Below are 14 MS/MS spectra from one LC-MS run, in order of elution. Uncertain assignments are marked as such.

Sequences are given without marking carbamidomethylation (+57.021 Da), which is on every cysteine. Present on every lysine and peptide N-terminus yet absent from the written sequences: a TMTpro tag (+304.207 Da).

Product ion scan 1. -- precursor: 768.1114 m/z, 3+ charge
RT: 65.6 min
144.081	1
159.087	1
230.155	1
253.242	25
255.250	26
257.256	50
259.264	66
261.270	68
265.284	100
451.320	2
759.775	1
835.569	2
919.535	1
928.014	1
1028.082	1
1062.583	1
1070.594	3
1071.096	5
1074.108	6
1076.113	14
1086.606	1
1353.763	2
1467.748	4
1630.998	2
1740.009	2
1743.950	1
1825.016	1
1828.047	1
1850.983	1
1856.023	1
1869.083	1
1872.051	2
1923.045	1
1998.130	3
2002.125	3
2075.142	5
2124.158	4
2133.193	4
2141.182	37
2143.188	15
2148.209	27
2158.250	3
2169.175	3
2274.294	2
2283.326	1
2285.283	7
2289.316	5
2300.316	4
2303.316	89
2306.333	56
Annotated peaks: 451.32 = y1; 1740.01 = y9; 1062.58 = b6; 1869.08 = y10
Best hit: EELERTN[-17.0265]KM[+15.9949]LK
Estimated probability: 30%
Next best: something unlisted (70%)
Neutral mass: 2301.312 Da

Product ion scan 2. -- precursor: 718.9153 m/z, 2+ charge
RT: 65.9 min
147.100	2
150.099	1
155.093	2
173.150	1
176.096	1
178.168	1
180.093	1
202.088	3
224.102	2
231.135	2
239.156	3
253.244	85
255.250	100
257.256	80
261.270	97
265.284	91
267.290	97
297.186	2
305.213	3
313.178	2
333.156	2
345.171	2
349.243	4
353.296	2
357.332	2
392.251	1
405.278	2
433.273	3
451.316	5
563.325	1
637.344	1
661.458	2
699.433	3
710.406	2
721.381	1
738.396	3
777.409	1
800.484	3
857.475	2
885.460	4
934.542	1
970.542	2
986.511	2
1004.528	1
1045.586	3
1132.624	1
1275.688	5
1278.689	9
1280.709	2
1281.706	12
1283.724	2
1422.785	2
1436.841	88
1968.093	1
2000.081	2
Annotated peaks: 451.32 = y1; 885.46 = b6; 699.43 = y3; 738.40 = b5; 305.21 = intact tag; 800.48 = y4; 1045.59 = y7; 710.41 = parent-NH3²⁺; 986.51 = b7; 970.54 = y6-H2O; 392.25 = b1; 637.34 = b4
Best hit: SGSTTFTK
Estimated probability: 60%
Next best: something unlisted (40%)
Neutral mass: 1435.816 Da

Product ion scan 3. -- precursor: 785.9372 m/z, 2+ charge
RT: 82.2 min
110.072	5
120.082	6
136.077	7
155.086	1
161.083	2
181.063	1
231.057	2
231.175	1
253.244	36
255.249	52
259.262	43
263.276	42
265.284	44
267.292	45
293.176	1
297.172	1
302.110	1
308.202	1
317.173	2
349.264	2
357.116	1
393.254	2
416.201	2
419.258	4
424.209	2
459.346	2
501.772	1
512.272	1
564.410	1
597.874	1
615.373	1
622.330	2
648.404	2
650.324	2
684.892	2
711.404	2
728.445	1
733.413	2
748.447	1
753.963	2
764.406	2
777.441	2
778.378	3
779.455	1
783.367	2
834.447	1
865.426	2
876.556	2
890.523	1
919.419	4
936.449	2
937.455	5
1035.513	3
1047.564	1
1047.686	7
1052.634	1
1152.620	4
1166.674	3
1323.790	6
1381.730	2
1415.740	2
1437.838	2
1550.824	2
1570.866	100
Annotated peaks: 1570.87 = parent; 1047.69 = b4; 1323.79 = b6; 120.08 = imm(F); 419.26 = b1; 1152.62 = y8; 1437.84 = b8; 777.44 = parent-NH3²⁺; 615.37 = b3; 597.87 = b5²⁺
Best hit: NPVKFEGGD
Estimated probability: 75%
Next best: something unlisted (25%)
Neutral mass: 1569.860 Da

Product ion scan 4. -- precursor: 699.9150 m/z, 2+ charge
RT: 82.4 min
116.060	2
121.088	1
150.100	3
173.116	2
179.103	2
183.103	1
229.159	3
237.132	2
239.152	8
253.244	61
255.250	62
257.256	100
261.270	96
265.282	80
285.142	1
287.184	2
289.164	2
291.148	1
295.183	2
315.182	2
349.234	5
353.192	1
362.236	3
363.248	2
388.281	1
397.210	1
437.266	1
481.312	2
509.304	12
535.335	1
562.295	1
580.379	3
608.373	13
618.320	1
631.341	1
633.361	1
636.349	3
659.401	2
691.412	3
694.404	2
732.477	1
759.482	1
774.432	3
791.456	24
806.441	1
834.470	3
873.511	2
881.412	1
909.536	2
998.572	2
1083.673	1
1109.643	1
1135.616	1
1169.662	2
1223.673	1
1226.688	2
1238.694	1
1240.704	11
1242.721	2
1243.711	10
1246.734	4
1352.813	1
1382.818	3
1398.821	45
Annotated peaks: 1398.82 = parent; 791.46 = y4; 608.37 = b3; 509.30 = b2; 834.47 = b5; 580.38 = a3; 774.43 = y4-NH3; 362.24 = b1; 481.31 = a2; 694.40 = y3
Best hit: GFVPEKN
Estimated probability: 60%
Next best: something unlisted (40%)
Neutral mass: 1397.815 Da

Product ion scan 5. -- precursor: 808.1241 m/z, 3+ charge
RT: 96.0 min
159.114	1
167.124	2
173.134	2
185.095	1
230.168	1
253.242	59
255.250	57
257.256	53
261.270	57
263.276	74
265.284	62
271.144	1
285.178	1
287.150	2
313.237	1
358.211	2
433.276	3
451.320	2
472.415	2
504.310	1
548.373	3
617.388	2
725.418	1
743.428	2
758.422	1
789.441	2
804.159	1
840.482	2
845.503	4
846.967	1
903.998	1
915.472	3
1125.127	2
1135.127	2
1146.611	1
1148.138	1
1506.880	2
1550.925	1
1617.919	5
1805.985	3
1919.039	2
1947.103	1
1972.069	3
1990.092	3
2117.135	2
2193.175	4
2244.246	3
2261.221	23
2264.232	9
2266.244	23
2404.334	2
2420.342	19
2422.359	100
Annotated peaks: 2422.36 = parent; 845.50 = b5; 433.28 = b1; 1990.09 = y12; 1972.07 = b12; 1805.99 = y10; 915.47 = y5; 743.43 = y3; 840.48 = b10²⁺; 617.39 = b3; 789.44 = y8²⁺; 1919.04 = y11; 451.32 = y1; 725.42 = y3-H2O; 846.97 = y9²⁺; 504.31 = b2
Best hit: QAILDETKGDYEK
Estimated probability: 90%
Elemental formula: C89[13C]21H179N19[15N]6O34
Precursor mass error: -2.8 ppm
Backbone bonds with an ion: 8 of 12
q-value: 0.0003
Neutral mass: 2421.350 Da

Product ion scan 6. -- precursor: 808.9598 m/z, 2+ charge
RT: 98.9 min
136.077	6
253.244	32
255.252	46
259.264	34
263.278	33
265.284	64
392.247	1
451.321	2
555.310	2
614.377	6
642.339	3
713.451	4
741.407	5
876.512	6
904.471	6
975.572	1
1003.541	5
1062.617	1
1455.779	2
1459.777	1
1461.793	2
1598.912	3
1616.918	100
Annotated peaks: 1616.92 = parent; 614.38 = y2; 136.08 = imm(Y); 876.51 = y4; 904.47 = b5; 1003.54 = b6; 741.41 = b4; 713.45 = y3; 642.34 = b3; 451.32 = y1; 555.31 = b2; 1062.62 = y6; 975.57 = y5; 392.25 = b1
Best hit: SYSVYVYK
Estimated probability: 90%
Elemental formula: C65[13C]14H119N11[15N]4O20
Precursor mass error: -3.5 ppm
Backbone bonds with an ion: 7 of 7
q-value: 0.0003
Neutral mass: 1615.905 Da

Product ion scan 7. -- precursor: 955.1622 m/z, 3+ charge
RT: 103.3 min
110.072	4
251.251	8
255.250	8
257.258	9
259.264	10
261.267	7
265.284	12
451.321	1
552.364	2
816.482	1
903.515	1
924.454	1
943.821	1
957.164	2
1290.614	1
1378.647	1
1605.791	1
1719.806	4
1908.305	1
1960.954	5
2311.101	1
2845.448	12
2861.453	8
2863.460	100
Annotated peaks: 2863.46 = parent; 1960.95 = b15; 110.07 = imm(H); 1719.81 = b13; 552.36 = y2; 903.52 = y5; 924.45 = b14²⁺; 1290.61 = b9; 451.32 = y1; 816.48 = y4
Best hit: ALGTMSHCQSLNDQLSTYTK
Estimated probability: 90%
Elemental formula: C109[13C]14H201N29[15N]4O40S2
Precursor mass error: +5.1 ppm
Backbone bonds with an ion: 7 of 19
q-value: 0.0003
Neutral mass: 2862.465 Da

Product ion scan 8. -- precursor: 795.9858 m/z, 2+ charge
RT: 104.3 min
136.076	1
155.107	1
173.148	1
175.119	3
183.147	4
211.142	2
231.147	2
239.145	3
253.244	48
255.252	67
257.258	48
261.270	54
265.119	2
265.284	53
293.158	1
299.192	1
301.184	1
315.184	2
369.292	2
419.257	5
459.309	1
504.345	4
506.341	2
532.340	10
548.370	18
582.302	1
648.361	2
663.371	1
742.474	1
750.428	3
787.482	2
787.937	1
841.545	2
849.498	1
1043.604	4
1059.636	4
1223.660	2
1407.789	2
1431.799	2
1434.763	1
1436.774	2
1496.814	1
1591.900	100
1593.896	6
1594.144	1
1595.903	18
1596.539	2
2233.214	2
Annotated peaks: 548.37 = y2; 532.34 = b2; 419.26 = b1; 1059.64 = y7; 1043.60 = b7; 504.35 = a2; 750.43 = y4; 787.48 = parent-NH3²⁺; 841.55 = b5; 742.47 = b4; 849.50 = y5
Best hit: NIPLVSDPK
Estimated probability: 70%
Next best: something unlisted (30%)
Neutral mass: 1589.957 Da

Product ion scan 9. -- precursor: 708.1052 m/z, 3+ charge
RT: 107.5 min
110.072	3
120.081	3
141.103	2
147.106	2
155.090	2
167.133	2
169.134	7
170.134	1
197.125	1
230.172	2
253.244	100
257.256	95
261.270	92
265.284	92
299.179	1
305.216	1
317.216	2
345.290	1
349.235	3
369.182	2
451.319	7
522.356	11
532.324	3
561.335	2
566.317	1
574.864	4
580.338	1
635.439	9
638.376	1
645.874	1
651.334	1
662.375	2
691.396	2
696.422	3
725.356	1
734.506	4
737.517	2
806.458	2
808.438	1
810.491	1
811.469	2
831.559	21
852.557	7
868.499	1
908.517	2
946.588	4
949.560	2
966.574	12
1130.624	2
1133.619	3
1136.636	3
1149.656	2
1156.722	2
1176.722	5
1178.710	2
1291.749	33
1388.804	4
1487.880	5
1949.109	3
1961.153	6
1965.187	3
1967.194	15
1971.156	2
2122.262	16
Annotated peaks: 1291.75 = b6; 831.56 = y5; 966.57 = b3; 522.36 = y2; 635.44 = y3; 451.32 = y1; 1176.72 = b5; 1487.88 = b8; 734.51 = y4; 946.59 = y6; 1388.80 = b7; 532.32 = b4²⁺; 949.56 = b3-NH3; 737.52 = b1; 1156.72 = y8; 305.22 = intact tag
Best hit: KDNPLDPVLAK
Estimated probability: 99%
Elemental formula: C78[13C]21H167N17[15N]6O26
Precursor mass error: -2.0 ppm
Backbone bonds with an ion: 9 of 10
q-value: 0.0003
Neutral mass: 2121.294 Da

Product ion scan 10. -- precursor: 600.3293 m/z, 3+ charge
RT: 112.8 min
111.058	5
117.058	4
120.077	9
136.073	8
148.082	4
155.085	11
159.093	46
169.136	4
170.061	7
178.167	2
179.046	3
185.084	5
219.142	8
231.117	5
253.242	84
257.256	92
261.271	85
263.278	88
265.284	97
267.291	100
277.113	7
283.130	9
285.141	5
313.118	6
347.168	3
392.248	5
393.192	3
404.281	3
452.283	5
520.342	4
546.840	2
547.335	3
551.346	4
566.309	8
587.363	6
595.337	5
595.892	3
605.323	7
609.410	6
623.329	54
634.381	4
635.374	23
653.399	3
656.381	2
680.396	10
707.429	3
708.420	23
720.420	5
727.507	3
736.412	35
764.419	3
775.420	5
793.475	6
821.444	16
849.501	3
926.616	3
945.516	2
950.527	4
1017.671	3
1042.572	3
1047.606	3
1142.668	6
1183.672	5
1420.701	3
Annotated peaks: 623.33 = b4; 159.09 = imm(W); 736.41 = b5; 708.42 = a5; 635.37 = y3; 821.44 = y4; 566.31 = b3; 605.32 = b4-H2O; 392.25 = b1; 595.34 = a4; 520.34 = y2-H2O; 849.50 = b6
Best hit: SSSGLLEWD[-18.0106]SK
Estimated probability: 55%
Next best: SSSGLLEWDS[-18.0106]K (35%)
The peaks do not settle the modification site.
Neutral mass: 1797.966 Da

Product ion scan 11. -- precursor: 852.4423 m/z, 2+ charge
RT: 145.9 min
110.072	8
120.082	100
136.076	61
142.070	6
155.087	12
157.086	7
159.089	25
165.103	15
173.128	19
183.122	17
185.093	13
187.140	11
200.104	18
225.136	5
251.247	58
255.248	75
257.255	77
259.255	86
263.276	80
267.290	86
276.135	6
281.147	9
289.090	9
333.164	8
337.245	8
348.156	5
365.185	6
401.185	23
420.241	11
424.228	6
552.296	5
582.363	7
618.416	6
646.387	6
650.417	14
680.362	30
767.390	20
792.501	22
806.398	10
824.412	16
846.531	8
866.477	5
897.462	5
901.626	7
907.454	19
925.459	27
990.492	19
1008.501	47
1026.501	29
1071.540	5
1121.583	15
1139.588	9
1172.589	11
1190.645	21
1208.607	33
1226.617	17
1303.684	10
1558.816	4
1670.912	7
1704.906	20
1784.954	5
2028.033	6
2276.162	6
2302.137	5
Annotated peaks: 120.08 = imm(F); 136.08 = imm(Y); 1008.50 = b7-H2O; 1208.61 = b9-H2O; 680.36 = b3; 1026.50 = b7; 925.46 = b6; 767.39 = b4; 907.45 = b6-H2O; 200.10 = y2-H2O; 1226.62 = b9; 824.41 = b5; 1121.58 = b8-H2O; 420.24 = b1; 806.40 = b5-H2O; 1139.59 = b8; 365.19 = y3; 897.46 = a6; 348.16 = y3-NH3
Best hit: DPYSGTTISLFQA
Estimated probability: 99%
Elemental formula: C71[13C]7H119N15[15N]2O25
Precursor mass error: -2.2 ppm
Backbone bonds with an ion: 9 of 12
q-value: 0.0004
Neutral mass: 1702.870 Da

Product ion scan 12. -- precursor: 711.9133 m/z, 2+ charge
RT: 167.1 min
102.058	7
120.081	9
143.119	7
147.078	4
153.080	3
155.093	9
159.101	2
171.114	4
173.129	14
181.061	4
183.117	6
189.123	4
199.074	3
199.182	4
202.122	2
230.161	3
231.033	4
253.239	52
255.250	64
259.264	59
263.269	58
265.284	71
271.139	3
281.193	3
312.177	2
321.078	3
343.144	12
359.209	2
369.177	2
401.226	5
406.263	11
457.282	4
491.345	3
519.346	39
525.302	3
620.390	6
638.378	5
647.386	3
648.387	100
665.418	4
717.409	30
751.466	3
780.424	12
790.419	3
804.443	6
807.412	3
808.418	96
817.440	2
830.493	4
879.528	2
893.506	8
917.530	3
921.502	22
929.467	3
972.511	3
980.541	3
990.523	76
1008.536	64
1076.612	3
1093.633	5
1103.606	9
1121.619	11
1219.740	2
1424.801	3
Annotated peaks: 648.39 = b3; 808.42 = b4; 990.52 = b6-H2O; 1008.54 = b6; 519.35 = b2; 921.50 = b5; 780.42 = a4; 406.26 = b1; 1121.62 = b7; 1103.61 = b7-H2O; 893.51 = a5; 620.39 = a3; 171.11 = y2-H2O; 189.12 = y2; 980.54 = a6
Best hit: TIECISLIGL
Estimated probability: 99%
Elemental formula: C57[13C]7H112N12[15N]2O19S
Precursor mass error: -0.3 ppm
Backbone bonds with an ion: 8 of 9
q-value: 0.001
Neutral mass: 1421.812 Da

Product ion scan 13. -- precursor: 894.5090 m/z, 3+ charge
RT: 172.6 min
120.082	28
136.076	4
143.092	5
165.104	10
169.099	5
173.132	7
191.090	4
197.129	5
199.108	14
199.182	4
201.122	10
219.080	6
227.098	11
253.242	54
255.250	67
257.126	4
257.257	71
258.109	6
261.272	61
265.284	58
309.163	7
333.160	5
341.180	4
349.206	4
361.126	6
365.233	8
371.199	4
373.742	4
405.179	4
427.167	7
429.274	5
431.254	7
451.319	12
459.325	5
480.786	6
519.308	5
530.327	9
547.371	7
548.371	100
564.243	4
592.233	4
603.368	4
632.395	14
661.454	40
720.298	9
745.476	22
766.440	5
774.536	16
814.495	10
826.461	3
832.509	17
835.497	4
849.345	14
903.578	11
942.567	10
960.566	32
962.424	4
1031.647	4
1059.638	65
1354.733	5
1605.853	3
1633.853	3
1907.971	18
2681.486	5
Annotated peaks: 548.37 = y2; 1059.64 = b7; 661.45 = y3; 960.57 = b6; 120.08 = imm(F); 745.48 = b4; 1907.97 = b14; 832.51 = b5; 774.54 = y4; 632.40 = b3; 451.32 = y1; 903.58 = y5; 201.12 = int(LS); 814.50 = b5-H2O; 720.30 = int(PESMFQ); 258.11 = int(QE); 219.08 = int(SM); 2681.49 = parent; 197.13 = int(VP); 519.31 = b2; 405.18 = int(FQE); 1031.65 = y6; 1633.85 = b12-NH3; 1605.85 = y11-NH3
Best hit: VDILSQVPESMFQEILPK
Estimated probability: 99%
Elemental formula: C110[13C]14H203N23[15N]4O35S
Precursor mass error: +1.7 ppm
Backbone bonds with an ion: 12 of 17
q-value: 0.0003
Neutral mass: 2680.505 Da

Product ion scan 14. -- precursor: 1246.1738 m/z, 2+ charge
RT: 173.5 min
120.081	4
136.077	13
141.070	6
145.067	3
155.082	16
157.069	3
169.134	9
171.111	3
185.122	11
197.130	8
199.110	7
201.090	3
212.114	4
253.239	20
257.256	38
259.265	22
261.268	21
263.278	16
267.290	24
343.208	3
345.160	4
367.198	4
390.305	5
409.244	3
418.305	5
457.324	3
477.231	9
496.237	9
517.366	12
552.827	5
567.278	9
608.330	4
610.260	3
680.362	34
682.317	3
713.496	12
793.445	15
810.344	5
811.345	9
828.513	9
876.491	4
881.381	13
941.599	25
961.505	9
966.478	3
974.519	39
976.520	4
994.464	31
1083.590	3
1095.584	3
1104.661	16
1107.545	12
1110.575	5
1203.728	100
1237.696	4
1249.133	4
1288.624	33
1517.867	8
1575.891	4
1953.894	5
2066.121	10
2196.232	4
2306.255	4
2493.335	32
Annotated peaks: 1203.73 = b8; 974.52 = y9; 1288.62 = y12; 941.60 = b6; 1104.66 = b7; 136.08 = imm(Y); 713.50 = b4; 517.37 = b2; 567.28 = int(PPTAEA); 496.24 = int(PPTAE); 828.51 = b5; 390.31 = a1; 608.33 = y5; 367.20 = int(PPTA)
Best hit: IVPVDIYVPGCPPTAEALLY
Estimated probability: 90%
Elemental formula: C111[13C]7H184N22[15N]2O32S
Precursor mass error: -3.0 ppm
Backbone bonds with an ion: 8 of 19
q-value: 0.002
Neutral mass: 2490.333 Da

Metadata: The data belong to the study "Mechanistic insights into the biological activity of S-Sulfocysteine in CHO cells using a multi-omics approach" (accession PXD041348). The sample comes from Cricetulus griseus. Sample details: run type: fraction series; strain: CHO-K1 GS; material: cells; extract: tryptic peptides, high pH reversed-phase fraction; fraction: fraction 3. The sample was digested using trypsin. Run on timsTOF Pro.